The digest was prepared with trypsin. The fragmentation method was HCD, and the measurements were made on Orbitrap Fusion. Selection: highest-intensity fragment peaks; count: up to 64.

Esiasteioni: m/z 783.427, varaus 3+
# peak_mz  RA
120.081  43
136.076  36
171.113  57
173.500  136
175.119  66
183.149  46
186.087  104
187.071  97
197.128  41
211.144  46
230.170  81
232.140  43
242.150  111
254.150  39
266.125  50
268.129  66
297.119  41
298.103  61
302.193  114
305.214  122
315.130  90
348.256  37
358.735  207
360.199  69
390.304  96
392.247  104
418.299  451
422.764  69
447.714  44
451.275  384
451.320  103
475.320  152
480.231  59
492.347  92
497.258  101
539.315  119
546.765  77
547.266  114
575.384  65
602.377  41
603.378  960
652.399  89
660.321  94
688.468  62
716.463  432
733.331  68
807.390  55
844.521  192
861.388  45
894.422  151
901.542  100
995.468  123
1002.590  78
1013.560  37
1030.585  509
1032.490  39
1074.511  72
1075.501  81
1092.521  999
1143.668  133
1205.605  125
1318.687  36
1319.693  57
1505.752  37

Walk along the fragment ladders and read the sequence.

With a charge of 3+, the precursor at m/z 783.427 amounts to 2347.259 Da as a neutral molecule.

y series, read from the C-terminus, beginning at water plus a proton (19.018):
y1 175.119: +156.101 = R
y2 232.140: +57.021 = G
y3 360.199: +128.059 = Q
y4 497.258: +137.059 = H
y5 660.321: +163.063 = Y
y6 807.390: +147.069 = F
y7 894.422: +87.032 = S
y8 995.468: +101.046 = T
y9 1092.521: +97.053 = P
y10 1205.605: +113.084 = L/I
y11 1318.687: +113.082 = L/I
Spacing between the final y ion and MH+: 1029.58 = a gap (residues unknown)

We read the b series from the N-terminus, starting from a proton (1.007):
b1 418.299: +417.292 = L/I with the terminal +304.21
b2 475.320: +57.021 = G
b3 603.378: +128.058 = Q
b4 716.463: +113.085 = L/I
b5 844.521: +128.058 = Q
b6 901.542: +57.021 = G
b7 1030.585: +129.043 = E
b8 1143.668: +113.083 = L/I

The matched peptide reads [TMTpro]-IGQLQGEIIPTSFYHQGR and has a calculated mass of 2347.261 Da. The mass differences alone cannot distinguish L from I.

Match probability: 0.99
Fragment matches: 1092.521 [y9] | 603.378 [b3] | 1030.585 [b7] | 418.299 [b1] | 716.463 [b4] | 844.521 [b5] | 475.320 [b2] | 894.422 [y7] | 1143.668 [b8] | 1205.605 [y10] | 995.468 [y8] | 305.214 [cleaved tag] | 242.150 [QL internal] | 186.087 [GQ internal] | 497.258 [y4] | 901.542 [b6] | 187.071 [GE internal] | 390.304 [a1] | 660.321 [y5] | 315.130 [QGE internal] | 1075.501 [y9-NH3] | 1002.590 [a7] | 546.765 [y9²⁺] | 1074.511 [y9-H2O] | 360.199 [y3] | 733.331 [PTSFYH internal] | 175.119 [y1] | 575.384 [a3] | 688.468 [a4] | 480.231 [y4-NH3] | 1319.693 [y11 iso1] | 807.390 [y6] | 266.125 [HQ internal] | 183.149 [IP-CO internal] | 211.144 [IP internal] | 447.714 [y7²⁺] | 232.140 [y2] | 120.081 [imm. F] | 297.119 [QGE-H2O internal] | 1013.560 [b7-NH3] | 1318.687 [y11] | 136.076 [imm. Y]